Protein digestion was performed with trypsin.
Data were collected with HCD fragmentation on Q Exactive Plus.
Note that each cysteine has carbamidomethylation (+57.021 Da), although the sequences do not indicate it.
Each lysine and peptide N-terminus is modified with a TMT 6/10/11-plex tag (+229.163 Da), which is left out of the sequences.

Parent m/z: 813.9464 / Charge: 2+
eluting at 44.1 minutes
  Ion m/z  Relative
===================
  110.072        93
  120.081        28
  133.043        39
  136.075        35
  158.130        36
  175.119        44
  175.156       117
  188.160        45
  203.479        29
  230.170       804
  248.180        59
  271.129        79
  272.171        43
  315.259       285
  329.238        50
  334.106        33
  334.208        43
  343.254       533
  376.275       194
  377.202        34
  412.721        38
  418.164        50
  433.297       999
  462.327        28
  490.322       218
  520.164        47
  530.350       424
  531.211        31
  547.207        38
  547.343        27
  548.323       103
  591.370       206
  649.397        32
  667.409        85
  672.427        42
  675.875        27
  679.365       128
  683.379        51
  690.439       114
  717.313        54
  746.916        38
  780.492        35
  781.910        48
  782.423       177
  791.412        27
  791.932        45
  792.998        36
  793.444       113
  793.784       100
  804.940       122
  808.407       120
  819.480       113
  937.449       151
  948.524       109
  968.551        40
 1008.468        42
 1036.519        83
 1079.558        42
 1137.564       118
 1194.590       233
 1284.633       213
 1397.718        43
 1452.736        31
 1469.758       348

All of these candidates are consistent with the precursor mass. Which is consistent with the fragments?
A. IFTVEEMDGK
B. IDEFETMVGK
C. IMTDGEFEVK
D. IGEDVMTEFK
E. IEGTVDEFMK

A.

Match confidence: 0.99
Peaks accounted for:
120.081  imm. F
230.170  whole tag
315.259  a1
343.254  b1
376.275  y1
433.297  y2
462.327  a2
490.322  b2
548.323  y3
591.370  b3
672.427  b4-H2O
679.365  y4
690.439  b4
804.940  p-H2O^2+
808.407  y5
819.480  b5
937.449  y6
948.524  b6
1036.519  y7
1079.558  b7
1137.564  y8
1194.590  b8
1284.633  y9